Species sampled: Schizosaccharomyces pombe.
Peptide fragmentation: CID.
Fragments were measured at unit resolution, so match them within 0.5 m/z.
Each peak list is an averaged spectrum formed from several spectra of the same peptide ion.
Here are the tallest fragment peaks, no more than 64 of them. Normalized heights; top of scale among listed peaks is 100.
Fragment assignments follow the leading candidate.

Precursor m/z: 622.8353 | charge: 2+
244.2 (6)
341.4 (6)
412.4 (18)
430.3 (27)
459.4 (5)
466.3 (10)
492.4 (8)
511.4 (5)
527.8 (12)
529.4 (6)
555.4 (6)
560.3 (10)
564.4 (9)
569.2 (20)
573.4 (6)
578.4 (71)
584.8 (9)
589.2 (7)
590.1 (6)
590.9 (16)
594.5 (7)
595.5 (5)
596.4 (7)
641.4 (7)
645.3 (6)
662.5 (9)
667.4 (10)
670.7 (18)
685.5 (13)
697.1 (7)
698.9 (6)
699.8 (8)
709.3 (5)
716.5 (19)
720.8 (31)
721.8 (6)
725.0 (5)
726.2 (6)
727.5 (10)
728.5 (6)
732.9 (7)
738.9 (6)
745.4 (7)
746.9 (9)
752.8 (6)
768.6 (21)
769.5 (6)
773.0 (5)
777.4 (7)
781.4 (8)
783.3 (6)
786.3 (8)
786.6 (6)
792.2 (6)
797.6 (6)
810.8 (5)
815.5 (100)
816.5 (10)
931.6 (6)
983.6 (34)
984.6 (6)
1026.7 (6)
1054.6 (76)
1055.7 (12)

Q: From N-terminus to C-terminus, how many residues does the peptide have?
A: 12 residues.

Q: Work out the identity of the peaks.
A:
ion	m/z
y3-H2O	244.2
y5	430.3
b4	459.4
y9-H2O++	466.3
y6-H2O	511.4
b10++	527.8
y6	529.4
b5	560.3
b11++	578.4
y7-H2O	667.4
y7	685.5
b6	716.5
y8	786.6
b7	815.5
b7 iso1	816.5
y9-H2O	931.6
b9	983.6
b9 iso1	984.6
b10	1054.6
b10 iso1	1055.7

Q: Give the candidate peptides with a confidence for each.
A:
1. Q(pyro)AIYTRVPAATA: very strong

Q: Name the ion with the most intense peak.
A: The peak at m/z 815.5 comes from b7, that is, the first 7 residues (QAIYTRV), charge 1+.

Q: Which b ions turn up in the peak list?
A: b4, b5, b6, b7, b9, b10 and b11.

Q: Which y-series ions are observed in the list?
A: y5, y6, y7 and y8.